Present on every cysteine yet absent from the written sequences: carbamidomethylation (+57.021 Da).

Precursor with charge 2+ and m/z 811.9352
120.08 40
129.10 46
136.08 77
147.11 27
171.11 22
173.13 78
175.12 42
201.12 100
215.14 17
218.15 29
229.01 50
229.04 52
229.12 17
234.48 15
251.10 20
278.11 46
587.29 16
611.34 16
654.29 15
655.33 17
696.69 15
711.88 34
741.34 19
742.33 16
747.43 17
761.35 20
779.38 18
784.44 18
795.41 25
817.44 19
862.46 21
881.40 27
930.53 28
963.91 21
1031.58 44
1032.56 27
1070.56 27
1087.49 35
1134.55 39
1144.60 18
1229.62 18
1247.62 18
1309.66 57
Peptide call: SIIDYTLEKVNEAK, probability 99%
Formula: C72H119N17O25; Mass error: -0.3 ppm; Matched intensity: 42%; Measured neutral mass: 1621.856 Da; Order not fixed by the main ion series: S1-I2, D4-Y5, E8-E12
Annotated peaks: 129.10 = y1-18 | 136.08 = Imm-Y | 147.11 = y1 | 173.13 = a2 | 201.12 = b2 | 218.15 = y2 | 655.33 = y11^2 | 711.88 = y12^2 | 817.44 = y7 | 930.53 = y8 | 1031.58 = y9 | 1309.66 = y11

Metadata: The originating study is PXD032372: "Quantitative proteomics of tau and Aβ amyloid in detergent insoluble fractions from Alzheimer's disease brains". Sample organism: Homo sapiens. The sample: material: frontal cortex; clinical group: Alzheimer's disease. Cleaved with trypsin. How were the spectra acquired? On Orbitrap Eclipse, using HCD.